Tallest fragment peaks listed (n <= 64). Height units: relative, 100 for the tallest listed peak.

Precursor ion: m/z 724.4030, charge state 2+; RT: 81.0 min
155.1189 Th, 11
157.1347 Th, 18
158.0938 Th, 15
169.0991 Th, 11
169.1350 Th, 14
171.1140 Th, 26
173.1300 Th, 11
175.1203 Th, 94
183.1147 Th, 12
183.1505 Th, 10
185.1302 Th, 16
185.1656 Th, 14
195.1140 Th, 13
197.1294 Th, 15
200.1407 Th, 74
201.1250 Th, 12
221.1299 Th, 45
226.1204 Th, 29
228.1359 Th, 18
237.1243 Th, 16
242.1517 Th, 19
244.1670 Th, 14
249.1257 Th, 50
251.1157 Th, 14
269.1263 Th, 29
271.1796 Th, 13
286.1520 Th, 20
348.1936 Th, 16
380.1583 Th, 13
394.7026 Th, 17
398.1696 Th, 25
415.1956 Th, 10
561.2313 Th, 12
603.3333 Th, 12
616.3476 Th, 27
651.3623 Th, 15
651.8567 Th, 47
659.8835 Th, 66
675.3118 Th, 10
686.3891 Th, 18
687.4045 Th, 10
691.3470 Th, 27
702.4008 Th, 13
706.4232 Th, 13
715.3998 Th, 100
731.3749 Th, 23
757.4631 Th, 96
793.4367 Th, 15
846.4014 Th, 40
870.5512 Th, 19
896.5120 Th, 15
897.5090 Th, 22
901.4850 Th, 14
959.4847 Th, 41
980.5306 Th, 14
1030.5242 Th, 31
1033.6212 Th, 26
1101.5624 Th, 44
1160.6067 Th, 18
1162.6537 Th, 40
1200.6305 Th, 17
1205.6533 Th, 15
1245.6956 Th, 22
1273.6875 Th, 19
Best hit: EREYLPLSTALR, probability 99%
Modifications: none; Formula: C64H106N18O20; Calculated mass: 1446.7831 Da; Precursor mass error: +5.8 ppm; Share of listed intensity explained: 48%; Cleavages seen: 9 of 11; Residues the ladder does not order: S8-A10
Fragment annotation:
m/z 715.40: p-H2O(2+)
m/z 757.46: y7
m/z 175.12: y1
m/z 659.88: y11(2+)
m/z 1162.65: y10
m/z 269.13: b2-NH3
m/z 691.35: b5
m/z 1033.62: y9
m/z 398.17: b3-NH3
m/z 1245.70: a11
m/z 286.15: b2
m/z 1273.69: b11
m/z 870.55: y8
m/z 157.13: internal AL-CO
m/z 1160.61: b10
m/z 394.70: b6(2+)
m/z 185.13: internal AL
m/z 651.36: y11-NH3(2+)
m/z 158.09: y1-NH3
m/z 901.49: b7
m/z 271.18: y2-NH3
m/z 183.11: internal LS-H2O
m/z 561.23: b4-NH3
m/z 201.13: internal LS
m/z 173.13: internal LS-CO
m/z 415.20: b3

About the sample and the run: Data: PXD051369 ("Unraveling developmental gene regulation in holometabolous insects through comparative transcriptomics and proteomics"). organism=Bombyx mori. Sample conditions: material: whole animal; time: egg, freshly laid (white); stage: egg. The digesting enzyme was trypsin. Spectra were recorded on Orbitrap Exploris 480 using HCD fragmentation.